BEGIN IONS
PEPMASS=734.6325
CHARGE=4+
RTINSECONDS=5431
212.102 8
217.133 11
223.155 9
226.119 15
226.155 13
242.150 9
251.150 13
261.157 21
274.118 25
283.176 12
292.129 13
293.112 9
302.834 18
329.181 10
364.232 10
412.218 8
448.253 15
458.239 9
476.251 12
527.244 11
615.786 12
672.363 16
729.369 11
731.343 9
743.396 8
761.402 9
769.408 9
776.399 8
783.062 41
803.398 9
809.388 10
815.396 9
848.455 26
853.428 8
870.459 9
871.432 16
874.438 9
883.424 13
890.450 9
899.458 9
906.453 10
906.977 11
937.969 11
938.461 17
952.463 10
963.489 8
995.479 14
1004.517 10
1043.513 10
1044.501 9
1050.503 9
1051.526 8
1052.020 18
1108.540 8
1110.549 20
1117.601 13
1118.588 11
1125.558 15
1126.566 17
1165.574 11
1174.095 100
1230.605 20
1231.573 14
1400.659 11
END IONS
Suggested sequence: IAGSFLPFLDEDRLEDLGVSSLEERK - very likely
Precursor error: +1.2 ppm; Intensity explained: 43%; Cleavages seen: 11 of 25; From protein: Deoxynucleoside triphosphate triphosphohydrolase SAMHD1 (Samhd1, Q60710); Residues: 105-130; Order taken from the database: I1-G3, E11-D16, L17-V19, S21-K26
Fragment ions: 1174.095 y(20)++, 783.062 y(20)+++, 848.455 y(7)+, 274.118 internal GSF-H2O, 1052.020 y(18)++, 1125.558 y(19)++, 448.253 a(5)+, 995.479 y(17)++, 292.129 internal GSF, 1117.601 y(10)+, 476.251 b(5)+, 937.969 y(16)++, 729.369 y(13)-NH3++, 1165.574 y(20)-NH3++, 329.181 b(4)+, 1043.513 y(18)-NH3++, 458.239 b(5)-H2O+, 761.402 y(6)+, 242.150 b(3)+, 743.396 y(6)-H2O+

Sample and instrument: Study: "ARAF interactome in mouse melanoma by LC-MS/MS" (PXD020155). Sample organism: Mus musculus. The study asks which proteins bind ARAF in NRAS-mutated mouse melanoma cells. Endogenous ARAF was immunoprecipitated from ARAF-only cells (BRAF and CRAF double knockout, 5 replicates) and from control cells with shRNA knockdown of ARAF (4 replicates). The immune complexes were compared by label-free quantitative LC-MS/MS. Sample conditions: strain: NRAS-mutated mouse melanoma cells; material: cultured melanoma cells; medium: HAM F-12 with 10% fetal bovine serum; extract: anti-ARAF immunoprecipitation, on-bead tryptic digest. Digestion: trypsin. Spectra from Q Exactive HF-X, fragmentation method HCD.